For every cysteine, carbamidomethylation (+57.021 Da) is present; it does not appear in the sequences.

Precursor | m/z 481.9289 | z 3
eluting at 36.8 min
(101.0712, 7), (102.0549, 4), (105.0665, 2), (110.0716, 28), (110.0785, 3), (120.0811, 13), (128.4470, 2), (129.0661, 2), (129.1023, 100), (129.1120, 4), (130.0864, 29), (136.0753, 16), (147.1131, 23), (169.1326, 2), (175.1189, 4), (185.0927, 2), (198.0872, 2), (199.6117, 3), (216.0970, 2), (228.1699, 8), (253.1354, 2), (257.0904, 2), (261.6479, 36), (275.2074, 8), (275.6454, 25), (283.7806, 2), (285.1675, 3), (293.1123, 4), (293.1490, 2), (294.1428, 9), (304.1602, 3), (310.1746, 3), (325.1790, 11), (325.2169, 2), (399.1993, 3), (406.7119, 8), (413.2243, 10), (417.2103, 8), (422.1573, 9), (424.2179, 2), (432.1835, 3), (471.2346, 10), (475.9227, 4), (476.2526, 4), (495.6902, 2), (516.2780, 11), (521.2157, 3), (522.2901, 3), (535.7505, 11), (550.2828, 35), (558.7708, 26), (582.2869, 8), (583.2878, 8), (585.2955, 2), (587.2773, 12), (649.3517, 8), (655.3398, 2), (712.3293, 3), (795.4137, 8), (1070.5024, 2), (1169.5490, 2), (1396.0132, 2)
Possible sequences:
1. RQQHVYEEVKK 99%
Mods: none | Monoisotopic mass: 1442.7630 Da | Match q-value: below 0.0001 | Protein match: ATP synthase subunit b (TRIADDRAFT_63741, B3RRP7) | Location: 181-191
Peak labels: 147.1131: y1+ | 275.2074: y2+ | 795.4137: y6+ | 516.2780: y8++ | 285.1675: b2+ | 413.2243: b3+ | 550.2828: b4+ | 275.6454: b4++ | 649.3517: b5+ | 325.1790: b5++ | 406.7119: b6++ | 471.2346: b7++ | 1070.5024: b8+ | 535.7505: b8++ | 585.2955: b9++ | 129.1023: y1-H2O+ | 130.0864: y1-NH3+ | 129.1120: a1+ | 522.2901: a4+ | 475.9227: prec-H2O+++ | 476.2526: prec-NH3+++ | 228.1699: int VK | 293.1123: int YE | 422.1573: int YEE | 101.0712: immonium Q | 102.0549: immonium E | 110.0716: immonium H | 136.0753: immonium Y

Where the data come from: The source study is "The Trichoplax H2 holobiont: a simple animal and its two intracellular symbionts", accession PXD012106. The sample comes from Trichoplax sp. H2. The sample: material: whole animals. The proteins underwent trypsin digestion. Setup: Q Exactive, HCD.